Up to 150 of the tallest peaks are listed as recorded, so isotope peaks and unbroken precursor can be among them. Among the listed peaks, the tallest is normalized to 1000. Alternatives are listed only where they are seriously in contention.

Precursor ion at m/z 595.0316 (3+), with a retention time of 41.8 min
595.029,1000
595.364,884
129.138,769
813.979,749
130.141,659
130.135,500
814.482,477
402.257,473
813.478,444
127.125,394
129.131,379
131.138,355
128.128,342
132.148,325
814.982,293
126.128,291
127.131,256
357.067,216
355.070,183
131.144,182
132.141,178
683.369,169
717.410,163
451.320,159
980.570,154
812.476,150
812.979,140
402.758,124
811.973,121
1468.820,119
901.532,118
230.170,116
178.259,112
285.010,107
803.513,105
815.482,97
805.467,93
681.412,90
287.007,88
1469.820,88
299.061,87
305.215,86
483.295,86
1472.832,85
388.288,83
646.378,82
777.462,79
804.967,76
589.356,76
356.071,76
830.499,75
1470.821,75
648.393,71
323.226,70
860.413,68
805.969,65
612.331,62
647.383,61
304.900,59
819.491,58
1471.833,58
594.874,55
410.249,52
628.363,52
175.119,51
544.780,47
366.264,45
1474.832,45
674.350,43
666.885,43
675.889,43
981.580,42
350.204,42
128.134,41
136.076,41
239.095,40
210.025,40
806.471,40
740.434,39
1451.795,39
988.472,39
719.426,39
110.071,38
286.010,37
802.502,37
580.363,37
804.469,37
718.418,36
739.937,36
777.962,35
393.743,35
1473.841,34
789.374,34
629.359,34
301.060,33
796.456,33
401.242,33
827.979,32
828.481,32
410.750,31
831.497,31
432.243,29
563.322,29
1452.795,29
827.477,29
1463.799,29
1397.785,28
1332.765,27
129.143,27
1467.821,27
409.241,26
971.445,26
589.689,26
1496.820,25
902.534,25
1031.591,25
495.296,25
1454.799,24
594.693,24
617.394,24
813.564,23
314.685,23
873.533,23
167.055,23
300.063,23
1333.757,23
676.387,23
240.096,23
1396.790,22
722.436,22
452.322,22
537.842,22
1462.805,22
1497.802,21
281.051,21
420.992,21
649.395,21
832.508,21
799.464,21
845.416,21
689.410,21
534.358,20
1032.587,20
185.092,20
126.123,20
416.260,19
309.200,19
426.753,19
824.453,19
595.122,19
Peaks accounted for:
y(1)+: 451.32
y(2)+: 580.36
y(3)+: 681.41
y(5)+: 980.57
b(4)+: 803.51
b(4)++: 402.26
b(5)++: 495.30
b(8)+: 1332.77
b(8)++: 666.89
y(4)-NH3+: 777.46
y(8)-NH3++: 805.47
b(4)-NH3++: 393.74
p-NH3+++: 589.36
p+++: 595.03
tag ion: 305.22
reporter: 126.12
reporter: 126.13
reporter: 127.13
reporter: 127.13
reporter: 128.13
reporter: 128.13
reporter: 129.13
reporter: 129.14
reporter: 129.14
reporter: 130.14
reporter: 130.14
reporter: 131.14
reporter: 131.14
reporter: 132.14
reporter: 132.15
b(4)++ isotope: 402.76
y(1)+ isotope: 452.32
p-NH3+++ isotope: 589.69
p+++ isotope: 595.36
y(8)-NH3++ isotope: 805.97
y(8)-NH3++ 2nd isotope: 806.47
y(5)+ isotope: 981.58
b(8)+ isotope: 1333.76
Best match: RK[+304.2071]VDWLTEK[+304.2071]
Match confidence: almost certain, 98%
Alternatives: none in contention
PTMs: a TMTpro tag on K2 and a TMTpro tag on K9; Formula: C69[13C]14H137N17[15N]4O21; Bond coverage: 5 of 8; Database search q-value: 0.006; Measured neutral mass: 1782.073 Da

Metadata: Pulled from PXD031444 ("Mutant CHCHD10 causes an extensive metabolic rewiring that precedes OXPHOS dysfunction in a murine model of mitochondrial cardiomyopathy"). In terms of species, the sample is from Mus musculus. Recorded for this sample: material: heart. Digestion was done with trypsin. The spectra come from Orbitrap Fusion Lumos, and fragmentation was by HCD.